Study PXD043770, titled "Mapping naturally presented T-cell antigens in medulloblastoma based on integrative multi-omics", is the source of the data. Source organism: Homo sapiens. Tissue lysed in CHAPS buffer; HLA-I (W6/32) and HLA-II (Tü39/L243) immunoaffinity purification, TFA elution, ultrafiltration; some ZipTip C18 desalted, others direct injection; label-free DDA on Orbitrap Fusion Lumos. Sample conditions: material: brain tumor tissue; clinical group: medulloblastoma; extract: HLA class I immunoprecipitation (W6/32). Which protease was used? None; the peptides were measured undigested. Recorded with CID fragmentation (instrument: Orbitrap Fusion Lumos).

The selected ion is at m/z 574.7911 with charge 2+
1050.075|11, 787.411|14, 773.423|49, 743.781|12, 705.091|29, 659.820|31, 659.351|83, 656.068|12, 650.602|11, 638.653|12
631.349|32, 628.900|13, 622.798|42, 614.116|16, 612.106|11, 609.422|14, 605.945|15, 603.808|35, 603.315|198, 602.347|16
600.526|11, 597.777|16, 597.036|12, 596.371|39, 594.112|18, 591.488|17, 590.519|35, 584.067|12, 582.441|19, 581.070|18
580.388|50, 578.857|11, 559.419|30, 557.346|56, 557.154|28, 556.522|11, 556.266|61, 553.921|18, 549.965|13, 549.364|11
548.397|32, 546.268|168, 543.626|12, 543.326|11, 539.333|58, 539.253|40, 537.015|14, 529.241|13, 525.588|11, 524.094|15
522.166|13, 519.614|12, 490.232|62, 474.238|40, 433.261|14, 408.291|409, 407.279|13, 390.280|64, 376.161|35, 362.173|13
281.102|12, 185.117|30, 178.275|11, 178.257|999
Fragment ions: 362.173 b3, 376.161 y3, 490.232 b4, 529.241 y5-NH3, 546.268 y5, 603.315 b5, 659.351 y6, 773.423 b7, 787.411 y7
Candidate peptides:
1) DVFQIGLNGW	0.90
PTMs: none; Chemical formula: C54H77N13O15; Precursor error: +1.3 ppm; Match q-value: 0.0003; Source protein: Ubiquitin carboxyl-terminal hydrolase 10 (USP10, Q14694); Organism: Homo sapiens; Observed mass: 1147.568 Da